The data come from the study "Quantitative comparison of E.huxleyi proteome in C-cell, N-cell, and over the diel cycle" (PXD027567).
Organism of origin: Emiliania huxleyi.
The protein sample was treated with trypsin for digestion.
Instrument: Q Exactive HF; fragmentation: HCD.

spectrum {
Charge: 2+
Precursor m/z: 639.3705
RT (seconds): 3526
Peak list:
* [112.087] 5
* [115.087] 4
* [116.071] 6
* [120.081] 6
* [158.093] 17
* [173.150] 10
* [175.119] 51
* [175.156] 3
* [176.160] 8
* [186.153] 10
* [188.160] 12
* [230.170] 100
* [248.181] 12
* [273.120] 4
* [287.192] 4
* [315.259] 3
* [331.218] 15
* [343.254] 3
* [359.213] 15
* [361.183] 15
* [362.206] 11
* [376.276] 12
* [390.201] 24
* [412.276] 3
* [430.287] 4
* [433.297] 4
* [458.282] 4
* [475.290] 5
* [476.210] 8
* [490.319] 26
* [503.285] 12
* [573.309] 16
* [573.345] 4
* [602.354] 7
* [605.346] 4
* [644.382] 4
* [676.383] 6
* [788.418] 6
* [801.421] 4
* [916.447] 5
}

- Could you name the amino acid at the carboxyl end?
  Lysine, written K.

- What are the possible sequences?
  (tmt)-C(cam)LVADGGK(tmt) - very strong, 99%

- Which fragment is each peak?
  230.170 = tag ion; 362.206 = a1; 376.276 = y1; 390.201 = b1; 433.297 = y2; 475.290 = a2; 490.319 = y3; 503.285 = b2; 602.354 = b3; 605.346 = y4; 676.383 = y5; 788.418 = b5

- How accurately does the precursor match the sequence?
  Computed m/z 639.3680, giving +3.9 ppm error.